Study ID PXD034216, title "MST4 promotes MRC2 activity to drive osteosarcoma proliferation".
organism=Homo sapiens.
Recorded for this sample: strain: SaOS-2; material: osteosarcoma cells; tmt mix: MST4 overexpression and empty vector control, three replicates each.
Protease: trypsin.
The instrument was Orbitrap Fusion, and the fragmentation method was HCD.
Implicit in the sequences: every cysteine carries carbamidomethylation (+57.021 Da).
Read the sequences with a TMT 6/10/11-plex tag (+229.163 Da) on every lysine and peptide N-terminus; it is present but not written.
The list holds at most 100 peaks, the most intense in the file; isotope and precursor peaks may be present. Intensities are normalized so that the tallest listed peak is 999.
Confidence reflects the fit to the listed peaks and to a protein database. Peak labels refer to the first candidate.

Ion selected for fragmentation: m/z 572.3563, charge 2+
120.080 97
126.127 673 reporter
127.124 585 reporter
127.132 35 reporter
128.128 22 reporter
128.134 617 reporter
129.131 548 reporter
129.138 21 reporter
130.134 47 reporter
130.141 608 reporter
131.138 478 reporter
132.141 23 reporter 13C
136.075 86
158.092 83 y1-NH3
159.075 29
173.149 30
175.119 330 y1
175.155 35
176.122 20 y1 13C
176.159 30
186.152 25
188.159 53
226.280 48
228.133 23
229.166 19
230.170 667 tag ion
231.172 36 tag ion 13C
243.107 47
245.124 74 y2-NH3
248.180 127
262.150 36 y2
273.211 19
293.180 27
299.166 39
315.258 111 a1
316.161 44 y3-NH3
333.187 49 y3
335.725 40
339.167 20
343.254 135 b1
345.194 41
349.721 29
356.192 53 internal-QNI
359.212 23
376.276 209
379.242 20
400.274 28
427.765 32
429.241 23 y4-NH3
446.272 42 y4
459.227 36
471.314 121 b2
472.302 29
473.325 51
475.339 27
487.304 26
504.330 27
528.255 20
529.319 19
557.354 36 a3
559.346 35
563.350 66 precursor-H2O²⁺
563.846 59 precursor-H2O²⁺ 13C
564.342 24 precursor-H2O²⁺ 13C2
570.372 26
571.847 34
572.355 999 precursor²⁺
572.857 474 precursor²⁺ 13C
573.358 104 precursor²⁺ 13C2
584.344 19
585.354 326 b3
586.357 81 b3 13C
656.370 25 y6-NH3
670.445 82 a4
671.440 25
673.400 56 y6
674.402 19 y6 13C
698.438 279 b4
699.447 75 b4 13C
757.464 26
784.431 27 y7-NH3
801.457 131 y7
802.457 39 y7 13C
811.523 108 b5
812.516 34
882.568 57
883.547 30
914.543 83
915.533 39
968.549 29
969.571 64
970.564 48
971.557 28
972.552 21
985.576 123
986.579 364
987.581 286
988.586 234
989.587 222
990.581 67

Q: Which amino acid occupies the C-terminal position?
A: Arginine, symbol R.

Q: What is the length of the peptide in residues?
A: Length: 8 residues.

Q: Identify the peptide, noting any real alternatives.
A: LQNIIASR [99%]

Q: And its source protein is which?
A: Afadin- and alpha-actinin-binding protein (SSX2IP, Q9Y2D8), residues 183 to 190.

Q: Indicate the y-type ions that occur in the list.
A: y1, y2, y3, y4, y6 and y7.

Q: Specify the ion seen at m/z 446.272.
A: The signal at m/z 446.272 corresponds to y4, namely the last 4 residues (IASR), charge 1+.